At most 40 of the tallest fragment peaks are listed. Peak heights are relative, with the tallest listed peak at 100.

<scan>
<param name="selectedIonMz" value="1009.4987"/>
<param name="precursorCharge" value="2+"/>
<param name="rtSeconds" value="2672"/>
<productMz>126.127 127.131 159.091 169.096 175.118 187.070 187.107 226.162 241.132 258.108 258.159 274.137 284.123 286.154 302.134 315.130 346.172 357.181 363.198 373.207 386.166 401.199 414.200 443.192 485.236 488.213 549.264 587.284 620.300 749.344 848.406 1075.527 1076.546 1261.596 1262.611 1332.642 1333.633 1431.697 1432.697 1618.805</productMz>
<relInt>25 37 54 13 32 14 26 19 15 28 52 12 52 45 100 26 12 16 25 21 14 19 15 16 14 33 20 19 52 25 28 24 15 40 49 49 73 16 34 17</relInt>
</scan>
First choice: VSDVWVAGEQVVEAGESTR
Reliability: high, 99%
Chemical formula: C86H136N24O32
Calculated monoisotopic mass: 2016.9752 Da
Precursor mass error: +3.8 ppm
Bonds covered: 13 of 18
Protein: Amidohydrolase family protein (KCV87_20860, A0AA45L359)
Location: 398-416
Organism: Actinosynnema pretiosum
Measured neutral mass: 2016.983 Da
Explained peaks:
159.09 imm W
169.10 b2-H2O+
175.12 y1+
187.07 int(GE)
187.11 b2+
258.11 int(EQ)
258.16 y2-H2O+
274.14 a3+
284.12 b3-H2O+
286.15 int(VW)
302.13 b3+
315.13 int(GEQ)
346.17 y3-NH3+
363.20 y3+
373.21 a4+
386.17 int(AGEQ)
401.20 b4+
414.20 int(GEQV)
488.21 int(SDVW)
549.26 y5+
587.28 b5+
620.30 y6+
749.34 y7+
848.41 y8+
1075.53 y10+
1261.60 y12+
1332.64 y13+
1431.70 y14+

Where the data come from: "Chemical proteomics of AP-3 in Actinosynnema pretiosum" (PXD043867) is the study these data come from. Organism of origin: Actinosynnema pretiosum. Experimental condition: strain: ATCC 31280; material: mycelium cell lysate; genotype: wild type; extract: photoaffinity probe pull-down, streptavidin enrichment; tmt mix: dead-YNE control probe (126) and QG-YNE AP-3 probe (127). Protein cleavage by trypsin. Fragmentation was carried out by HCD, with Orbitrap Fusion Lumos as the instrument.